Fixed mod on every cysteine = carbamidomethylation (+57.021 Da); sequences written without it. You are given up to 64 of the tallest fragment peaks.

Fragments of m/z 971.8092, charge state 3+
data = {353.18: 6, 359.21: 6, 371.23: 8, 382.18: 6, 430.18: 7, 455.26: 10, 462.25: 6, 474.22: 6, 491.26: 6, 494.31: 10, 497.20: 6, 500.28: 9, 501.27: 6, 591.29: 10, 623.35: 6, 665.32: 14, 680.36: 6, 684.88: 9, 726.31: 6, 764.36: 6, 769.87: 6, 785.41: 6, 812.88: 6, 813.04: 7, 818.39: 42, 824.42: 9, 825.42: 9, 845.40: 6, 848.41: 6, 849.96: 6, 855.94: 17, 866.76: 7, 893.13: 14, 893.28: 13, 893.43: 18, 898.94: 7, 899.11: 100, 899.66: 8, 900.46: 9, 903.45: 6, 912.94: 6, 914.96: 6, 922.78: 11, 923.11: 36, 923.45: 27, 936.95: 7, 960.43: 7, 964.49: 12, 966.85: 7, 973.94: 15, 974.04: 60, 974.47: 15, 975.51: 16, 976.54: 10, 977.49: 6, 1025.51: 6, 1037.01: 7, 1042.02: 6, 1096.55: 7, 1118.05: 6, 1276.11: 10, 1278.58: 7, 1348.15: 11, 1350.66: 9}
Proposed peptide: FAPFQNQEEIKFQSFTFSGGEPHIK
Estimated probability: 0.90
Backbone bonds with an ion: 7 of 24 | Precursor neutral mass: 2912.406 Da | Residues whose order the peaks leave open: F4-Q5, N6-F17, S18-G20, P22-K25
Peak identities: {"494.31": "y4", "591.29": "b5", "623.35": "y5", "824.42": "y8", "825.42": "y8 isotope", "866.76": "y22^3", "899.11": "y23^3", "922.78": "y24^3", "1348.15": "y23^2"}

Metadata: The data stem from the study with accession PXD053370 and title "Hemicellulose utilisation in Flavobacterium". The sample was prepared from Flavobacterium sp. F52. Conditions of this sample: strain: DSM2064 (UW101); material: whole cells; medium: minimal A medium with glucose. The digesting enzyme was trypsin. The experiment used Orbitrap Fusion as its mass spectrometer.